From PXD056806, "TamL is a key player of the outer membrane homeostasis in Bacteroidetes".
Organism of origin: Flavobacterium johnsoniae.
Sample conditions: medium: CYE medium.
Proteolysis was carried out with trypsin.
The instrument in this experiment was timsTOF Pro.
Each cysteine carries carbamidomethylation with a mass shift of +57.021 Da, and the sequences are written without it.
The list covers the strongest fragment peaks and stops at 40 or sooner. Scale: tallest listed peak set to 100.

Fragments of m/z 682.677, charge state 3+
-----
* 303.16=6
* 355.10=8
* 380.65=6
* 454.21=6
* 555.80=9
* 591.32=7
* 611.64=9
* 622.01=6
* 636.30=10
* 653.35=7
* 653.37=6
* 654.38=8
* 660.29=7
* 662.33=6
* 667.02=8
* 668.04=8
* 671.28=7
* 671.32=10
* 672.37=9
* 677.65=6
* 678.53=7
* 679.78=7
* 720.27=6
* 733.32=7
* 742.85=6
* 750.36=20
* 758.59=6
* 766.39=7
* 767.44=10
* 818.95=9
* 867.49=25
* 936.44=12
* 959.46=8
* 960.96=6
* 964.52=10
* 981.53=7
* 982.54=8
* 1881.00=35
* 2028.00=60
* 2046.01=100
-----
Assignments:
m/z 653.37: y(5)
m/z 867.49: y(7) +TL
m/z 981.53: y(8) +N
m/z 555.80: y(9)^2 +E
m/z 959.46: y(15)^2
m/z 750.36: b(6)
m/z 936.44: b(7) +W
m/z 964.52: y(8)-NH3
m/z 733.32: b(6)-NH3
m/z 2046.01: p
m/z 982.54: y(8) isotope
Call: KSFSWNWENTLNYTKK (0.90)
Modified residues: none
Molecular formula: C95H136N24O27
Intensity explained: 42%
Bond coverage: 6 of 15
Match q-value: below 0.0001
Taxon: Flavobacterium johnsoniae
Order taken from the database: S2-N6, T10-L11, N12-K16